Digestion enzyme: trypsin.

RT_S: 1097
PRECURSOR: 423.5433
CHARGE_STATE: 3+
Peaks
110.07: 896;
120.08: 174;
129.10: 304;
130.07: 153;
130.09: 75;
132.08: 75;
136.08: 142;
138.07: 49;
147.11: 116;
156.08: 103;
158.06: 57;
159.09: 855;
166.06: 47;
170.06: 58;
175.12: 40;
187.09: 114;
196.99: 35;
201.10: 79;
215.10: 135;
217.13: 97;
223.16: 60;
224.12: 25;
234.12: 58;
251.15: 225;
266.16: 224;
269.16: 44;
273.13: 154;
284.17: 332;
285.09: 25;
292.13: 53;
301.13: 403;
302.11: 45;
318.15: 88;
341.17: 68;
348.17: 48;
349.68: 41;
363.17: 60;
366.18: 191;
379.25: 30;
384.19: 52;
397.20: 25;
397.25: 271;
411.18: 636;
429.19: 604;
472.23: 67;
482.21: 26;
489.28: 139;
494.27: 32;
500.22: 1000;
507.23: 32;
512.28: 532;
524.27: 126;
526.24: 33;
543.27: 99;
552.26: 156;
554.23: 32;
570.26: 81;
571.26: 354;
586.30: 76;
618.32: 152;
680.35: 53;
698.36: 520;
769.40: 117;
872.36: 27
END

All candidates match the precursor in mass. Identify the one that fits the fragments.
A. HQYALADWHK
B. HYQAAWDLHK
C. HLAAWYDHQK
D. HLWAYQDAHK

HYQAAWDLHK, labeled B.

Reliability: confident, 99%
Marked peaks: b4 500.22, imm. H 110.07, imm. W 159.09, b3-H2O 411.18, b3 429.19, y4 512.28, y5 698.36, b2 301.13, b5 571.26, y2 284.17, y1-H2O 129.10, y3 397.25, int LH 251.15, y2-H2O 266.16, int DLH 366.18, int WDLH 552.26, a2 273.13, imm. Y 136.08, b3^2 215.10, y6 769.40, y1 147.11, a5 543.27, y1-NH3 130.09, y5-NH3^2 341.17, a4 472.23, int YQA 363.17, int LH-CO 223.16, int YQ 292.13, y5-H2O 680.35, int WD 302.11, y5^2 349.68, b5-NH3 554.23, y4-H2O 494.27, y3-H2O 379.25, b7 872.36, b4-H2O 482.21